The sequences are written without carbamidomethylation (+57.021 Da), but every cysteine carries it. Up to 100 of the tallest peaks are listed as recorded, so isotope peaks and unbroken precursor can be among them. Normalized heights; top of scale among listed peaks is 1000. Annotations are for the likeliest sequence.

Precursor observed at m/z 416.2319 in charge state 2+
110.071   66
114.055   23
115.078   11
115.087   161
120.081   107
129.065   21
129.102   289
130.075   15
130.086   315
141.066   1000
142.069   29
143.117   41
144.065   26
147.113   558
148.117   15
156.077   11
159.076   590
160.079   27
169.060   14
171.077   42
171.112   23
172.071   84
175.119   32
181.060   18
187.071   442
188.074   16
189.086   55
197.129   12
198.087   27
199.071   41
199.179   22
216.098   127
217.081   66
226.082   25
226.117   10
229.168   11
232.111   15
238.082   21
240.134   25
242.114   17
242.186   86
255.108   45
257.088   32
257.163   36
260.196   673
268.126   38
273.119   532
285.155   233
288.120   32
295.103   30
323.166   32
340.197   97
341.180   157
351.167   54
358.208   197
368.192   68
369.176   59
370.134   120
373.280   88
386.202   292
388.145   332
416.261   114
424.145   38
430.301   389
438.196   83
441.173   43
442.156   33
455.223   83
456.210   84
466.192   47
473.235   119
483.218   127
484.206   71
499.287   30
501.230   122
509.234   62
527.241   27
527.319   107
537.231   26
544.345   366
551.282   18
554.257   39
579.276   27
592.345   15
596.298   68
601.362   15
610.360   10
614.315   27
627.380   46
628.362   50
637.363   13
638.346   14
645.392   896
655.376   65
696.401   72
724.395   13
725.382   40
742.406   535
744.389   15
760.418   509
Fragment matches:
  129.102 y(1)-18
  130.086 y(1)-17
  143.117 internal-GI-28
  147.113 y(1)
  148.117 y(1) iso1
  159.076 a(2)
  160.079 a(2) iso1
  169.060 b(2)-18
  171.112 internal-GI
  172.071 internal-NG
  187.071 b(2)
  188.074 b(2) iso1
  189.086 internal-DT-28
  198.087 internal-TN-18
  199.071 internal-DT-18
  216.098 internal-TN
  217.081 internal-DT
  242.186 y(2)-18
  255.108 internal-TNG-18
  260.196 y(2)
  273.119 internal-TNG
  285.155 internal-NGI
  288.120 b(3)
  373.280 y(3)
  386.202 internal-TNGI
  388.145 internal-DTNG
  430.301 y(4)
  441.173 b(5)-18
  442.156 b(5)-17
  527.319 y(5)-17
  544.345 y(5)
  554.257 b(6)-18
  627.380 y(6)-18
  628.362 y(6)-17
  645.392 y(6)
  742.406 y(7)-18
  760.418 y(7)
What it could be:
- ADTNGIIK (firm)
PTMs: none
Monoisotopic mass: 830.4498 Da
Error: -0.6 ppm
Explained intensity: 66%
Cleavages seen: 7 of 7
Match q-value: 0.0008
Precursor neutral mass: 830.449 Da
Order taken from the database: none

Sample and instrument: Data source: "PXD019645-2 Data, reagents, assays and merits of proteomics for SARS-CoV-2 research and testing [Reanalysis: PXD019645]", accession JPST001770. For digestion, trypsin was used. The peptides were measured on Orbitrap Fusion Lumos.